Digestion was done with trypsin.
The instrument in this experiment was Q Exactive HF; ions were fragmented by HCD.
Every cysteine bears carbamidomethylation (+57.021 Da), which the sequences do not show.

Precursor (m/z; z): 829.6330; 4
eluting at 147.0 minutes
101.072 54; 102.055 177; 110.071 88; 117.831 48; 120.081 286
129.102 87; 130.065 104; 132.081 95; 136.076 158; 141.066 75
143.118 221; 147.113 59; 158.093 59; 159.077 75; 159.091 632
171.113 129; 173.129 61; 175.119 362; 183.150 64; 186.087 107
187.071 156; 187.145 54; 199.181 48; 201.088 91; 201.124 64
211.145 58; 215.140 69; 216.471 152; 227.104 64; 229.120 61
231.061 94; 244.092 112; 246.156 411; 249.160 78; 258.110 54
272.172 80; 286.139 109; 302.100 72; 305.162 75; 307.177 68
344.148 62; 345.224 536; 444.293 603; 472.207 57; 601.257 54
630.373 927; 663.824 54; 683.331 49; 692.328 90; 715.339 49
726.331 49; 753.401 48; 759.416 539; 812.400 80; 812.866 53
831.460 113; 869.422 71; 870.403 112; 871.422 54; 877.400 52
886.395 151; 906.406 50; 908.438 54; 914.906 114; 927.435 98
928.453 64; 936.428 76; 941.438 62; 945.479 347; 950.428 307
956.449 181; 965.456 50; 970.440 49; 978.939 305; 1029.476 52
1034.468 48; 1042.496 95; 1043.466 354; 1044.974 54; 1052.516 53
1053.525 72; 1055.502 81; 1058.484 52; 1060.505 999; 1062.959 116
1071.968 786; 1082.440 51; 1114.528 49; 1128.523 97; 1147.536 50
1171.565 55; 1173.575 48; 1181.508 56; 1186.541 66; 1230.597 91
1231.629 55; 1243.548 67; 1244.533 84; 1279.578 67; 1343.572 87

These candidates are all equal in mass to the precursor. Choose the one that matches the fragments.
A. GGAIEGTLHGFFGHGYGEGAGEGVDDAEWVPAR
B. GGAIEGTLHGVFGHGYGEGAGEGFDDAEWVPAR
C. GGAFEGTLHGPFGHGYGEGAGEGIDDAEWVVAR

C = GGAFEGTLHGPFGHGYGEGAGEGIDDAEWVVAR.

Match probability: 99%
Annotation:
ion	m/z
y1	175.119
y2	246.156
y3	345.224
y4	444.293
y5	630.373
y6	759.416
y8	945.479
y9	1060.505
y10	1173.575
y11	1230.597
b3	186.087
b9	870.403
b10	927.435
b12	1171.565
b14^2	683.331
b18^2	886.395
b19^2	914.906
b20^2	950.428
b21^2	978.939
b22^2	1043.466
b23^2	1071.968
b24^2	1128.523
b26^2	1243.548
b28^2	1343.572
y5-17^2	307.177
y8-17	928.453
y9-18	1042.496
y23-17^2	1186.541
b8-18	715.339
b17-18^2	812.866
b18-18^2	877.400
b23-18^2	1062.959
a3	158.093
internal GT-18	141.066
internal GI-28	143.118
internal GT	159.077
internal GI	171.113
internal EG	187.071
internal TL-28	187.145
internal AE	201.088
internal ID-28	201.124
internal TL	215.140
internal ID	229.120
internal DD	231.061
internal GEG	244.092
internal EGA	258.110
internal GID	286.139
internal DDA	302.100
internal IDD	344.148
imm(E)	102.055
imm(H)	110.071
imm(F)	120.081
imm(Y)	136.076
imm(W)	159.091